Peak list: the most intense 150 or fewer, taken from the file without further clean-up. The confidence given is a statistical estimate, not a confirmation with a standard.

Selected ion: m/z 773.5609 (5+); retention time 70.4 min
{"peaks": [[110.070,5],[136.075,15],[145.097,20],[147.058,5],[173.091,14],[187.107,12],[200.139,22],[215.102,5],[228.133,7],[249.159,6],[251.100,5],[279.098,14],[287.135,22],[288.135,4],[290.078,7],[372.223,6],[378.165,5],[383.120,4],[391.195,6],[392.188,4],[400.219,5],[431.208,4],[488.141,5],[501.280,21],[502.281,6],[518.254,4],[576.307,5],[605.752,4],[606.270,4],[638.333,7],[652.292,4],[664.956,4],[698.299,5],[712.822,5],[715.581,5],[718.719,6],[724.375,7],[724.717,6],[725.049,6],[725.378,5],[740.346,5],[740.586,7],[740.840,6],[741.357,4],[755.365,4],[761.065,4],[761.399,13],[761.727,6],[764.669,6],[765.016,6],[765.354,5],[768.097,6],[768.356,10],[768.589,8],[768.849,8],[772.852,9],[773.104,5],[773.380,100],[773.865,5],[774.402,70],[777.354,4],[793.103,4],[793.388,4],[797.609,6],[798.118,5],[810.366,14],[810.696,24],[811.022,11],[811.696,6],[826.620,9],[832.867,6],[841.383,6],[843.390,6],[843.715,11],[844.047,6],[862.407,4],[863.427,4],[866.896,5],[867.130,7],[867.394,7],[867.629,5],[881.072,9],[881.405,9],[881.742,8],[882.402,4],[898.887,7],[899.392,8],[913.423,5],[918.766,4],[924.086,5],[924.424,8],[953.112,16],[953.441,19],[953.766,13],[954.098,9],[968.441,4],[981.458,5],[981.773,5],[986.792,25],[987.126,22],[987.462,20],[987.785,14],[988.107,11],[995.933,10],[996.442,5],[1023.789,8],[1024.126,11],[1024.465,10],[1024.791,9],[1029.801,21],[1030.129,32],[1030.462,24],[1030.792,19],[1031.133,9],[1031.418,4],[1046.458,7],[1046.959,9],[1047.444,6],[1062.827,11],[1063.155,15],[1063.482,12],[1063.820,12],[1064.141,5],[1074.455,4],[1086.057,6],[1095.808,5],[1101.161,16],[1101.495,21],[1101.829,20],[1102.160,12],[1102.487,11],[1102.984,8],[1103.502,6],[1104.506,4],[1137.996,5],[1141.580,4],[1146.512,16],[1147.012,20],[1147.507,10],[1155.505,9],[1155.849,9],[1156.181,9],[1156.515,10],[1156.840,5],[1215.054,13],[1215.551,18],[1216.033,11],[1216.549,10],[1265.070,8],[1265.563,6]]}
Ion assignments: 501.280 -> y4; 638.333 -> y5 +H; 913.423 -> y7 +C[Propionamide]T; 605.752 -> y9++ +HC[Carbamidomethyl]; 712.822 -> y11++ +LT; 777.354 -> y12++ +E; 841.383 -> y13++ +Q; 898.887 -> y14++ +D; 995.933 -> y16++ +GH; 1046.458 -> y17++ +T; 1146.512 -> y19++ +SL; 764.669 -> y19+++; 1215.054 -> y20++ +H; 810.366 -> y20+++; 843.390 -> y21+++ +V; 881.072 -> y22+++ +L; 924.086 -> y23+++ +E; 953.112 -> y24+++ +S; 986.792 -> y25+++ +T; 1029.801 -> y26+++ +E; 1062.827 -> y27+++ +V; 1101.161 -> y28+++ +D; 1155.505 -> y29+++ +Y; 173.091 -> b2 +TA; 287.135 -> b3 +N; 400.219 -> b4 +L; 768.356 -> y12-H2O++; 832.867 -> y13-NH3++; 1137.996 -> y19-NH3++; 145.097 -> a2; 372.223 -> a4; 187.107 -> int DV-CO; 200.139 -> int NL-CO; 215.102 -> int DV; 228.133 -> int NL; 251.100 -> int YD-CO; 279.098 -> int YD; 378.165 -> int YDV; 391.195 -> int NLY; 110.070 -> immonium H; 136.075 -> immonium Y; 288.135 -> b3 M+1; 502.281 -> y4 M+1; 810.696 -> y20+++ M+1; 881.405 -> y22+++ M+1; 881.742 -> y22+++ M+2; 899.392 -> y14++ M+1; 924.424 -> y23+++ M+1; 953.441 -> y24+++ M+1; 987.126 -> y25+++ M+1; 987.462 -> y25+++ M+2; 996.442 -> y16++ M+1; 1030.129 -> y26+++ M+1; 1030.462 -> y26+++ M+2; 1030.792 -> y26+++ M+3; 1046.959 -> y17++ M+1; 1063.155 -> y27+++ M+1; 1063.482 -> y27+++ M+2; 1063.820 -> y27+++ M+3; 1101.495 -> y28+++ M+1; 1101.829 -> y28+++ M+2; 1102.160 -> y28+++ M+3; 1147.012 -> y19++ M+1; 1147.507 -> y19++ M+2; 1155.849 -> y29+++ M+1; 1156.181 -> y29+++ M+2; 1156.515 -> y29+++ M+3; 1215.551 -> y20++ M+1
Potential peptides: {"TANLYDVETSELVHSLTGHDQELTHC[Carbamidomethyl]C[Propionamide]THPTQR": 0.70}
Observed mass: 3862.768 Da

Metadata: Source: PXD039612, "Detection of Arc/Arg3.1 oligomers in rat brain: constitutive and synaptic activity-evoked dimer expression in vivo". Sample: Rattus norvegicus. Proteins were digested with trypsin. Setup: Orbitrap Exploris 480, HCD.